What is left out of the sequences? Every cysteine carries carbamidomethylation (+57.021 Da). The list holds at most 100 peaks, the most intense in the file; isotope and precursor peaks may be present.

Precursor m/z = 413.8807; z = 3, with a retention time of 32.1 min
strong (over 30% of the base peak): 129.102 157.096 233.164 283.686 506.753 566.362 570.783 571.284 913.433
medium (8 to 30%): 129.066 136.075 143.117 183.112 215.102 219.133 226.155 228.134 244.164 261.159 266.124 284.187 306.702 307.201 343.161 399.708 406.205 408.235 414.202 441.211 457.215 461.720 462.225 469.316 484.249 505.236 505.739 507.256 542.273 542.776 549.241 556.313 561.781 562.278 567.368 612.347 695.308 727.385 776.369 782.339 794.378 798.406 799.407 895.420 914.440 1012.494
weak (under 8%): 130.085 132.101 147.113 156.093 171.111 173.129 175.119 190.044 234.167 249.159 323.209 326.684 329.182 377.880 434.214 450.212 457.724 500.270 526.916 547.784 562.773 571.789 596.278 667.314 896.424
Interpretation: VGAVDADKHQSL 0.99
Mods: none
Share of listed intensity explained: 53%
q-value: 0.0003
Species: Cricetulus griseus
Measured neutral mass: 1238.620 Da
Specificity: one end was not made by the enzyme
Order taken from the database: A6-D7, H9-Q10
Peak identities:
| m/z | ion |
|---|---|
| 132.101 | y1 |
| 219.133 | y2 |
| 484.249 | y4 |
| 612.347 | y5 |
| 798.406 | y7 |
| 399.708 | y7(2+) |
| 913.433 | y8 |
| 457.215 | y8(2+) |
| 1012.494 | y9 |
| 506.753 | y9(2+) |
| 542.273 | y10(2+) |
| 570.783 | y11(2+) |
| 157.096 | b2 |
| 228.134 | b3 |
| 329.182 | y3-H2O |
| 895.420 | y8-H2O |
| 561.781 | y11-H2O(2+) |
| 562.278 | y11-NH3(2+) |
| 129.102 | a2 |
| 129.066 | int. GA |
| 143.117 | int. AV-CO |
| 171.111 | int. AV |
| 215.102 | int. VD |
| 266.124 | int. HQ |
| 343.161 | int. GAVD |
| 507.256 | y9(2+)+i |
| 542.776 | y10(2+)+i |
| 571.284 | y11(2+)+i |
| 571.789 | y11(2+)+2i |
| 799.407 | y7+i |
| 896.424 | y8-H2O+i |
| 914.440 | y8+i |

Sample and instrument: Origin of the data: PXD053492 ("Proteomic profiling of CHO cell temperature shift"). This one is from Cricetulus griseus. Sample details: strain: CHO-K1 (monoclonal antibody producing); material: cells; medium: SFM-II; treatment: temperature shift to 31 °C. Proteolytic enzyme: trypsin. MS2 spectra: HCD, acquired on Orbitrap Eclipse.